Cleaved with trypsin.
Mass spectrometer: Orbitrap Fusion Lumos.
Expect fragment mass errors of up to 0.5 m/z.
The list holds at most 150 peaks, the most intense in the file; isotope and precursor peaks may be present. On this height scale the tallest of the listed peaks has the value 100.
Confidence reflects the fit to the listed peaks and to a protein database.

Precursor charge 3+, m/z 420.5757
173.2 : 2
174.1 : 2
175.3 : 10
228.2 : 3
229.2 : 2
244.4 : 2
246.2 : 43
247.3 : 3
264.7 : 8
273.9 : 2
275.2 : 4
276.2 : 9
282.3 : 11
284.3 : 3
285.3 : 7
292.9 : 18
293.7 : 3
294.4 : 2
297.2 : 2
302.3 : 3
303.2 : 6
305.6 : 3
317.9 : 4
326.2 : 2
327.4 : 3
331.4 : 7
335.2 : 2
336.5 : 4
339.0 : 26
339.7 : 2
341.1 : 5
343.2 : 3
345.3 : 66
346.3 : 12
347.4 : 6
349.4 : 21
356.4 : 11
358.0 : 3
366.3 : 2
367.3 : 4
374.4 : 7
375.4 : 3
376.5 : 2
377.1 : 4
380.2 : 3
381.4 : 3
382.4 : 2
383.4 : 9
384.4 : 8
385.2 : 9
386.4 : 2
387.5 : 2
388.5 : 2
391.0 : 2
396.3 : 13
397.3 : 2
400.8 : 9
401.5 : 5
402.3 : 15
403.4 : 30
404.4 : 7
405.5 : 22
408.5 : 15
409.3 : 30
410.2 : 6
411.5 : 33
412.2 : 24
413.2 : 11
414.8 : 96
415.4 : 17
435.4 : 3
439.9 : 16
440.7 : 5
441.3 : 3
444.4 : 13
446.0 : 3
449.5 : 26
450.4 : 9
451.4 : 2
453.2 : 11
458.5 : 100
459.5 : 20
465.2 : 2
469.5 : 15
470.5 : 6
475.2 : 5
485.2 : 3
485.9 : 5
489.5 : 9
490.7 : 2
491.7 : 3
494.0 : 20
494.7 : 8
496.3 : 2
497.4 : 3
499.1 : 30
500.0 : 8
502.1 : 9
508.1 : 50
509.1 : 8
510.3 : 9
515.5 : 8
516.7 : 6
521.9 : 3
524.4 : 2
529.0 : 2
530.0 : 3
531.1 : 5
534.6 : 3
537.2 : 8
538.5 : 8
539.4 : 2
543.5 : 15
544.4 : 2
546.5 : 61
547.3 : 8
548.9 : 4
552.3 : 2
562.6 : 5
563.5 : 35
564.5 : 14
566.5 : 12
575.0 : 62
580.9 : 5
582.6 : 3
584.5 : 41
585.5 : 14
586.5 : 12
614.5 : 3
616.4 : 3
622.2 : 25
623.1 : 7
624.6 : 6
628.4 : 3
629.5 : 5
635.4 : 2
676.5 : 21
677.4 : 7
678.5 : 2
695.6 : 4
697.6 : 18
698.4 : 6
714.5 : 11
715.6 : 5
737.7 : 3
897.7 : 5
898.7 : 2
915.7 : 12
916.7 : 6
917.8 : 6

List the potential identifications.
KLNLDLW(diox)VAR, fairly confident

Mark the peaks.
y1 (175.3), y2 (246.2), b5++ (292.9), y5++ (339.0), y3 (345.3), b6++ (349.4), b3 (356.4), y6++ (396.3), p-H2O+++ (414.8), b7-H2O++ (449.5), y7++ (453.2), b7++ (458.5), b4 (469.5), b4 13C (470.5), b8-H2O++ (499.1), b8++ (508.1), b9++ (543.5), y4 (563.5), y4 13C (564.5), y9++ or b5-H2O (566.5), b5 (584.5), b5 13C (585.5), y5 (676.5), y5 13C (677.4), b6 (697.6), b6 13C (698.4), b7 (915.7), b7 13C (916.7)

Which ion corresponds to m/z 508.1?
Peak at m/z 508.1, assigned b8++: the first 8 residues (KLNLDLWV), charge 2+.

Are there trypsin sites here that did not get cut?
1 in total, after K1.

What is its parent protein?
Histidine decarboxylase (SELMODRAFT_272099, D8T2V6), residues 421 to 430; it is shared, with other genes numbering 1.

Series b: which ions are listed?
b3, b4, b5, b6, b7, b8 and b9.